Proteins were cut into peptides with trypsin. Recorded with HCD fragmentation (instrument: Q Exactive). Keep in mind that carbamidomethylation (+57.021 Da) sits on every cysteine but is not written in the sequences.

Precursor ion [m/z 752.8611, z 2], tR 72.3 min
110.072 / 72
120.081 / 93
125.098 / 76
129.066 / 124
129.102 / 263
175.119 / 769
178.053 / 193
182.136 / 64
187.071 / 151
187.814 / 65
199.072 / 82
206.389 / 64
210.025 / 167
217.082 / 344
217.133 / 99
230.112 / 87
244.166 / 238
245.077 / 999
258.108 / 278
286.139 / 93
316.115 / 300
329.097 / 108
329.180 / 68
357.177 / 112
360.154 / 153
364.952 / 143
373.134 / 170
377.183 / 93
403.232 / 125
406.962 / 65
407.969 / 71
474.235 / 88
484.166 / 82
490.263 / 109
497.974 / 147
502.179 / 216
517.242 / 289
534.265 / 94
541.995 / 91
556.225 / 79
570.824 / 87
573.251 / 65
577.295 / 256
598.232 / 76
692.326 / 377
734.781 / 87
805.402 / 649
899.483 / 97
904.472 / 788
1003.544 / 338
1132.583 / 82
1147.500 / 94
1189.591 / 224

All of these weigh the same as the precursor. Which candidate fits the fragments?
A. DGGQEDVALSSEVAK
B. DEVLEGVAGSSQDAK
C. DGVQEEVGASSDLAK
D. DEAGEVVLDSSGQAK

Chosen: D (DEAGEVVLDSSGQAK).

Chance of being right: 99%
Fragment assignments: 403.232 is y_4 | 490.263 is y_5 | 577.295 is y_6 | 692.326 is y_7 | 805.402 is y_8 | 904.472 is y_9 | 1003.544 is y_10 | 1132.583 is y_11 | 1189.591 is y_12 | 245.077 is b_2 | 316.115 is b_3 | 373.134 is b_4 | 502.179 is b_5 | 129.102 is y_1-H2O | 329.180 is y_3-NH3 | 484.166 is b_5-H2O | 217.082 is a_2 | 129.066 is int(AG) | 187.071 is int(GE) | 258.108 is int(EAG) | 286.139 is int(GEV) | 357.177 is int(AGEV) | 360.154 is int(SSGQ)